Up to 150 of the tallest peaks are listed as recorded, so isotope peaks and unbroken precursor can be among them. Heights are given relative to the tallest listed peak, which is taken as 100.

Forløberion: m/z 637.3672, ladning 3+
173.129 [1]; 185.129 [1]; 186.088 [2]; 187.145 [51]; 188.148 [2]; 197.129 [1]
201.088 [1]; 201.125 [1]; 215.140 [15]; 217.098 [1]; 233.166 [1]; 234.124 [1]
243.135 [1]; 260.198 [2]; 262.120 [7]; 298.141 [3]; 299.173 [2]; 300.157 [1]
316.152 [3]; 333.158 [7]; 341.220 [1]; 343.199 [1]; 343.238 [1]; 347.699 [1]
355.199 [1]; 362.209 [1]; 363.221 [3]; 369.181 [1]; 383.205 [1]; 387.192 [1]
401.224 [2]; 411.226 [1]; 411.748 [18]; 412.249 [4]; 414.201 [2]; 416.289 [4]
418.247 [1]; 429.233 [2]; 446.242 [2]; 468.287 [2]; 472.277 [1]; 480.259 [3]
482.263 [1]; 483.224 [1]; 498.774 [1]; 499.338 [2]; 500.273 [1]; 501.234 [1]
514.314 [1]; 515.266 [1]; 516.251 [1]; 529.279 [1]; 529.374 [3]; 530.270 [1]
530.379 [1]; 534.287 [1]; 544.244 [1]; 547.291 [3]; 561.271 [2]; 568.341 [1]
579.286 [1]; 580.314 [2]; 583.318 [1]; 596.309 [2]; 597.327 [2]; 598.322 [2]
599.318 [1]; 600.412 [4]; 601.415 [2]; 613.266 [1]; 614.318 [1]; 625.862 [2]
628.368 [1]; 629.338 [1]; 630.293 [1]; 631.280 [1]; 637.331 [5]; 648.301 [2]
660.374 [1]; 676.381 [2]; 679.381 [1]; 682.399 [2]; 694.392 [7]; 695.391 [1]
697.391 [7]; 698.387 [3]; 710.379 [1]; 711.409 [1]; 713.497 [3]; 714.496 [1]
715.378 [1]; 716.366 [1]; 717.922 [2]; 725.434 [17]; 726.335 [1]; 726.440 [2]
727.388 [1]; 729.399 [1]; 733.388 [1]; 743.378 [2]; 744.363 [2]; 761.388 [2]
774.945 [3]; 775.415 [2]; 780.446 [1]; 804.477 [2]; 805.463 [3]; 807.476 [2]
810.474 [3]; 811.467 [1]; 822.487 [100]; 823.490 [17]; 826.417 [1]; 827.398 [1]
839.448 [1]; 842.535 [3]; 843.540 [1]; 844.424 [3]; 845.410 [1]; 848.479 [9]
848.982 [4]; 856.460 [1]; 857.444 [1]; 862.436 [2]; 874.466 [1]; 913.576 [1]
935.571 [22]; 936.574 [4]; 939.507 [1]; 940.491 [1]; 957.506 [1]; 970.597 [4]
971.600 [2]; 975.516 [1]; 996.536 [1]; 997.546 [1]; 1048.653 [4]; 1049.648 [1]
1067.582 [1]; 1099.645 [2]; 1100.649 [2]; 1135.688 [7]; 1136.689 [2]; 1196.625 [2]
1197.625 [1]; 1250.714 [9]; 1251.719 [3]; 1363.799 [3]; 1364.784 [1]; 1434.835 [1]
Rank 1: TLFNALDAILPPER[+14.0157]PTK (confidence 20%); else TLFNALDAILPPE[+14.0157]RPTK (confidence 15%); else something else (confidence 65%)
Same sequence; the site is what is uncertain.
Precursor neutral mass: 1909.080 Da
Peak assignments, assuming the first:
a2	187.145
b2	215.140
y11	1250.714
y15++	848.479
y10	1135.688
int FNA	333.158
y15++ iso1	848.982
y12	1363.799
y14++	774.945
y11 iso1	1251.719
b5	547.291
y13++	717.922
int NAL	299.173
int LFNA	446.242
int NALD	414.201
y10 iso1	1136.689
a2 iso1	188.148
y12++	682.399
y11++	625.862
int ALD	300.157
y13	1434.835
b6	660.374
b3	362.209
b5-H2O	529.279
b2-H2O	197.129

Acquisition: Sample conditions: organism: Colpophyllia natans; material: coral nubbin (tissue with skeleton). The protease here was trypsin. Analysis was carried out on Orbitrap Fusion Lumos.